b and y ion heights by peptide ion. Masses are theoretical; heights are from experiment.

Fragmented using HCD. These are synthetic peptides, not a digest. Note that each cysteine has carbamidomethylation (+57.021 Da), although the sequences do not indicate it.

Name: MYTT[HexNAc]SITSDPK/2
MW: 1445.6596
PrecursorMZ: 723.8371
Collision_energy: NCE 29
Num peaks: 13
147.1128 2 y1
244.1656 100 y2
274.1397 2 y5(2+)
295.1111 45 b2
359.1925 4 y3
396.1588 18 b3
446.2245 18 y4
547.2722 41 y5
660.3563 17 y6
747.3883 23 y7
1001.4496 40 b7
1051.5154 4 y8
1152.5630 24 y9

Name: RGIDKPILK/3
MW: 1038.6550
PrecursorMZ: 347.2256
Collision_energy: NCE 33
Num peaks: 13
147.1128 39 y1
214.1299 14 b2
235.6705 21 y4(2+)
260.1969 53 y2
327.2139 30 b3
334.1979 14 b6(2+)
373.2809 16 y3
390.7400 4 b7(2+)
442.2408 100 b4
447.2820 1 b8(2+)
470.3337 28 y4
570.3358 35 b5
713.4556 2 y6

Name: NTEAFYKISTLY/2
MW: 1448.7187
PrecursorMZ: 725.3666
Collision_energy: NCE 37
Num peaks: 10
182.0812 54 y1
216.0979 100 b2
295.1652 18 y2
345.1405 29 b3
416.1776 28 b4
563.2460 11 b5
724.4240 7 y6
726.3093 4 b6
887.4873 4 y7
967.4883 5 b8

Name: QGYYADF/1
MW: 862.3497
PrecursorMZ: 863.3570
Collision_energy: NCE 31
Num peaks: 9
166.0863 10 y1
186.0873 31 b2
281.1132 19 y2
349.1506 100 b3
352.1503 5 y3
512.2140 6 b4
515.2136 4 y4
583.2511 3 b5
698.2780 7 b6

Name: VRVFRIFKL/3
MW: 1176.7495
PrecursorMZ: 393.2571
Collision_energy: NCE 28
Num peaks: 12
132.1019 33 y1
256.1768 3 b2
260.1969 5 y2
329.7110 21 b5(2+)
355.2452 2 b3
386.2531 10 b6(2+)
407.2653 2 y3
459.7873 37 b7(2+)
461.7973 2 y7(2+)
502.3136 3 b4
520.3494 1 y4
523.8347 100 b8(2+)

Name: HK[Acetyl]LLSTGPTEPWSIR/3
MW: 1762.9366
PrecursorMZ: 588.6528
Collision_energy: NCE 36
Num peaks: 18
175.1190 14 y1
288.2030 2 y2
308.1717 30 b2
311.1896 2 b5(2+)
329.6872 21 y5(2+)
375.2350 13 y3
421.2558 16 b3
493.2587 2 y8(2+)
534.3398 27 b4
561.3143 18 y4
621.3719 6 b5
658.3671 100 y5
722.4196 3 b6
779.4410 17 b7
787.4097 17 y6
888.4574 19 y7
985.5101 11 y8
1042.5316 3 y9

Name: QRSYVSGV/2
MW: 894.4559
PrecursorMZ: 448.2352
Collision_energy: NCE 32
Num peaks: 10
118.0863 81 y1
175.1077 100 y2
262.1397 32 y3
268.1348 12 b4(2+)
285.1670 12 b2
372.1990 12 b3
535.2623 89 b4
634.3307 95 b5
721.3628 58 b6
778.3842 72 b7

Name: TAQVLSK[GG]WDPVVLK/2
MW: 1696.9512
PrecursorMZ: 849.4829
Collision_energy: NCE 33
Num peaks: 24
147.1128 16 y1
173.0921 15 b2
260.1969 30 y2
301.1506 73 b3
359.2653 19 y3
400.2191 35 b4
458.3337 3 y4
513.3031 10 b5
549.8190 2 y8(2+)
555.3865 100 y5
593.3350 3 y9(2+)
600.3351 2 b6
649.8770 2 y10(2+)
670.4134 18 y6
699.4112 2 y11(2+)
842.4730 3 b7
856.4927 37 y7
1028.5524 2 b8
1098.6306 15 y8
1143.5793 7 b9
1185.6626 54 y9
1298.7467 41 y10
1397.8151 14 y11
1438.7689 3 b12

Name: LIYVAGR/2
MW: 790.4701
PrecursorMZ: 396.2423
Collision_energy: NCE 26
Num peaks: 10
175.1190 3 y1
227.1754 13 b2
232.1404 2 y2
283.1583 1 y5(2+)
303.1775 13 y3
339.7003 12 y6(2+)
390.2387 2 b3
402.2459 15 y4
565.3093 100 y5
678.3933 16 y6

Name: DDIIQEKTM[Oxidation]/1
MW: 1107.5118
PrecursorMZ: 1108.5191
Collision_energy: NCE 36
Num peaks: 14
166.0532 3 y1
231.0612 10 b2
267.1009 20 y2
344.1452 100 b3
395.1959 39 y3
457.2293 35 b4
524.2385 19 y4
585.2878 10 b5
652.2971 11 y5
714.3304 14 b6
765.3811 5 y6
842.4254 1 b7
878.4652 3 y7
943.4731 14 b8

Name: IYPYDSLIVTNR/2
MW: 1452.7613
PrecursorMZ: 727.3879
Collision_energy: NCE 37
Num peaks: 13
175.1190 22 y1
277.1547 11 b2
289.1619 6 y2
390.2096 23 y3
489.2780 45 y4
589.3142 6 y10(2+)
602.3621 61 y5
715.4461 28 y6
802.4781 82 y7
917.5051 100 y8
1080.5684 68 y9
1177.6212 77 y10
1340.6844 1 y11

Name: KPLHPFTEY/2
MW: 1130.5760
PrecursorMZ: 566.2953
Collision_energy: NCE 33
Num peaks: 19
182.0812 84 y1
226.1550 11 b2
311.1237 6 y2
339.2391 18 b3
360.7132 9 b6(2+)
411.2371 19 b7(2+)
412.1714 8 y3
475.7584 34 b8(2+)
476.2980 100 b4
502.2478 16 y8(2+)
559.2399 3 y4
573.3508 6 b5
656.2926 44 y5
720.4191 26 b6
793.3515 5 y6
821.4669 24 b7
906.4356 5 y7
950.5094 33 b8
1003.4883 24 y8

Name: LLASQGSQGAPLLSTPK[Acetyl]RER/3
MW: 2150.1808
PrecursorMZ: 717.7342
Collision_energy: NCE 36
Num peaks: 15
175.1190 9 y1
227.1754 34 b2
298.2125 9 b3
619.8644 27 y10(2+)
655.3830 7 y11(2+)
683.8937 31 y12(2+)
747.9230 15 y13(2+)
791.4390 30 y14(2+)
819.9497 100 y15(2+)
883.9790 24 y16(2+)
915.5007 3 y7
927.4951 56 y17(2+)
963.0136 65 y18(2+)
1019.5556 3 y19(2+)
1238.7216 5 y10